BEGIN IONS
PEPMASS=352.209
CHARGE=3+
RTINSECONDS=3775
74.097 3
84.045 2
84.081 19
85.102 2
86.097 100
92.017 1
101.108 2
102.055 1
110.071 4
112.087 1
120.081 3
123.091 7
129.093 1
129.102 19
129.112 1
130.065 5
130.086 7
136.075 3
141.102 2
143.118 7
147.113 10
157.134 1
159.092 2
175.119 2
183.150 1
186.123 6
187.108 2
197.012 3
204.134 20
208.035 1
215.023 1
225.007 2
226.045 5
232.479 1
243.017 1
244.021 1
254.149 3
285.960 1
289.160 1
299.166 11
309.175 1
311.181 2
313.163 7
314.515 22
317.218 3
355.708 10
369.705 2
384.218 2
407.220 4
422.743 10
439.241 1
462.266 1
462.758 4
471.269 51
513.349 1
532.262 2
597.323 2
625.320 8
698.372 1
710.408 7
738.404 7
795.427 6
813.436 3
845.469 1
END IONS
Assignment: IPGRQWIGK - 0.99
Modifications: none
Molecular formula: C49H79N15O11
Backbone bonds with an ion: 5 of 8
Residues whose order the peaks leave open: G3-W6
Marked peaks:
84.045: immonium Q-NH3
84.081: immonium K-NH3
86.097: immonium L/I
101.108: immonium K
112.087: immonium R-NH3
129.102: y1-H2O
129.112: immonium R
130.086: y1-NH3
147.113: y1
159.092: immonium W
183.150: a2
186.123: y2-H2O
187.108: y2-NH3
204.134: y2
311.181: internal-PGR
314.515: y8+++
317.218: y3
369.705: b6++
422.743: y7++
439.241: internal-PGRQ
462.758: y8-NH3++
471.269: y8++
625.320: internal-PGRQW
710.408: a6
738.404: b6

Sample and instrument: Species listed for the study: Homo sapiens and Mus musculus. Proteolysis was carried out with trypsin. These spectra were measured on Q Exactive.